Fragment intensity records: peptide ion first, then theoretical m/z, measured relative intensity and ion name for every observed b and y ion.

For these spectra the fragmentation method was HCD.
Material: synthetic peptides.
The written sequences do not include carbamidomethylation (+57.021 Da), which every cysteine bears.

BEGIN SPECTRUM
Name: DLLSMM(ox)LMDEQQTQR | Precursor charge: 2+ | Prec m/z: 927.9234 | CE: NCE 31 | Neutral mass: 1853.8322
peak_mz,abundance [%],assignment
1035.452,100,y8
904.412,88,y7
229.118,84,b2
1148.536,75,y9
789.385,47,y6
404.225,37,y3
660.342,37,y5
1295.572,34,y10
532.284,32,y4
342.202,30,b3
429.234,23,b4
175.119,22,y1
1513.644,22,y12
303.178,18,y2
707.310,17,b6
1426.612,17,y11
820.394,8,b7
648.290,6,y10 2+
560.275,5,b5
713.810,5,y11 2+
518.230,2,y8 2+
813.868,2,y13 2+
951.435,2,b8
1195.504,1,b10
END SPECTRUM

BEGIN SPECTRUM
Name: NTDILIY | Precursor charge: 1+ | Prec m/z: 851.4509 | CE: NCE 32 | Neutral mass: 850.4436
peak_mz,abundance [%],assignment
331.125,100,b3
557.293,76,b5
444.209,44,b4
216.098,43,b2
182.081,24,y1
295.165,20,y2
670.377,9,b6
END SPECTRUM

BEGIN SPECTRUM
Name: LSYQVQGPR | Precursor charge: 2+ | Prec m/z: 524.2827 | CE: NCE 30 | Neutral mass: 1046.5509
peak_mz,abundance [%],assignment
556.320,100,y5
847.442,84,y7
684.379,83,y6
934.474,75,y8
457.252,66,y4
329.193,49,y3
201.123,28,b2
424.225,21,y7 2+
492.245,10,b4
272.172,8,y2
175.119,4,y1
342.693,4,y6 2+
591.314,3,b5
364.187,2,b3
467.741,2,y8 2+
END SPECTRUM

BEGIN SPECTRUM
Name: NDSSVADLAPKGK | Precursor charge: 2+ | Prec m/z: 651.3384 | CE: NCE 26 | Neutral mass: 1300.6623
peak_mz,abundance [%],assignment
799.467,100,y8
429.282,88,y4
230.077,50,b2
536.803,50,y11 2+
500.319,38,y5
728.430,38,y7
898.536,38,y9
985.568,38,y10
1072.600,38,y11
613.403,25,y6
873.395,25,b9
317.109,12,b3
594.317,12,y12 2+
END SPECTRUM

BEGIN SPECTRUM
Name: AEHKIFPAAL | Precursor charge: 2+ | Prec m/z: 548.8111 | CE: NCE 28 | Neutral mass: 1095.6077
peak_mz,abundance [%],assignment
483.264,100,b9 2+
203.139,71,y2
447.745,59,b8 2+
132.102,58,y1
726.393,55,b6
371.229,44,y4
448.771,41,y8 2+
894.483,38,b8
579.325,32,b5
965.520,28,b9
338.146,20,b3
466.241,20,b4
896.535,20,y8
412.227,14,b7 2+
518.297,13,y5
759.476,12,y7
201.087,10,b2
823.446,6,b7
363.700,5,b6 2+
274.176,4,y3
513.293,3,y9 2+
END SPECTRUM

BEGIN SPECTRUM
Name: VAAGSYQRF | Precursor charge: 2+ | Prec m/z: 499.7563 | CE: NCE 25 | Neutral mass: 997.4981
peak_mz,abundance [%],assignment
828.400,100,y7
171.113,50,b2
757.363,47,y6
899.437,31,y8
414.704,16,y7 2+
700.341,14,y5
613.309,13,y4
242.150,11,b3
299.171,3,b4
322.187,3,y2
350.674,2,y5 2+
379.185,2,y6 2+
417.217,2,b8 2+
166.086,1,y1
END SPECTRUM

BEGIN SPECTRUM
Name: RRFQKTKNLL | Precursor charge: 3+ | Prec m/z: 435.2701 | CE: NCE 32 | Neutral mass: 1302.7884
peak_mz,abundance [%],assignment
530.312,100,b8 2+
473.291,40,b7 2+
586.854,19,b9 2+
132.102,15,y1
245.186,10,y2
588.336,7,b4
358.719,5,b5 2+
157.108,4,b2 2+
409.243,3,b6 2+
460.278,3,b3
817.479,3,b6
END SPECTRUM

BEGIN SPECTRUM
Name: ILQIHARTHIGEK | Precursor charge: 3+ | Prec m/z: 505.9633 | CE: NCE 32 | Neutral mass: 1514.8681
peak_mz,abundance [%],assignment
701.899,100,y12 2+
645.357,89,y11 2+
581.328,41,y10 2+
524.786,34,y9 2+
333.177,20,y3
147.113,18,y1
227.175,13,b2
446.261,10,y4
911.506,10,y8
1048.565,8,y9
355.234,6,b3
456.257,6,y8 2+
276.155,4,y2
535.815,4,b9 2+
685.389,3,b12 2+
1070.622,3,b9
1161.649,2,y10
END SPECTRUM

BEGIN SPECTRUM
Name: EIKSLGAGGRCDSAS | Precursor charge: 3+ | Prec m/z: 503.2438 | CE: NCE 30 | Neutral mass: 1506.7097
peak_mz,abundance [%],assignment
106.050,100,y1
666.322,35,b13 2+
177.087,25,y2
622.806,23,b12 2+
701.841,19,b14 2+
809.321,13,y8
243.134,7,b2
458.261,7,b4
752.299,6,y7
571.345,5,b5
628.366,4,b6
371.229,2,b3
565.293,2,b11 2+
699.404,2,b7
405.164,1,y8 2+
937.379,1,y10
END SPECTRUM

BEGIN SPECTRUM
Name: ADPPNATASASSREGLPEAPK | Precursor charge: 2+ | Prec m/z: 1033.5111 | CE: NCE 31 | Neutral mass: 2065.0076
peak_mz,abundance [%],assignment
940.479,100,y19 2+
244.166,11,y2
541.298,7,y5
891.953,6,y18 2+
315.203,5,y3
1399.718,4,y14
1328.680,3,y13
843.426,2,y17 2+
1170.611,2,y11
1241.648,2,y12
1782.898,2,y18
147.113,1,y1
566.257,1,b6
750.886,1,y15 2+
1525.724,1,b16
1571.802,1,y16
END SPECTRUM

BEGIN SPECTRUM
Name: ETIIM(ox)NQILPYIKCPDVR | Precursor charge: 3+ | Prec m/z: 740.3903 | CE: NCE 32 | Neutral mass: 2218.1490
peak_mz,abundance [%],assignment
274.187,100,y2
1147.593,71,y9
574.300,38,y9 2+
881.953,27,y14 2+
646.298,21,y5
774.393,21,y6
1260.677,20,y10
231.098,19,b2
808.435,19,y13 2+
938.495,16,y15 2+
344.182,14,b3
630.842,14,y10 2+
175.119,12,y1
486.267,12,y4
887.477,12,y7
687.384,7,y11 2+
751.413,6,y12 2+
1050.540,5,y8
387.700,3,y6 2+
995.037,3,y16 2+
1373.761,3,y11
457.266,2,b4
525.774,2,y8 2+
604.301,2,b5
846.403,2,b7
959.487,2,b8
END SPECTRUM

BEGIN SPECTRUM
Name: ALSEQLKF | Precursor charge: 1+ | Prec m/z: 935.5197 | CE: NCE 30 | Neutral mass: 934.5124
peak_mz,abundance [%],assignment
529.262,100,b5
294.181,60,y2
642.346,50,b6
401.203,41,b4
185.128,29,b2
535.324,29,y4
272.160,27,b3
407.265,27,y3
751.398,17,y6
770.441,15,b7
664.366,10,y5
END SPECTRUM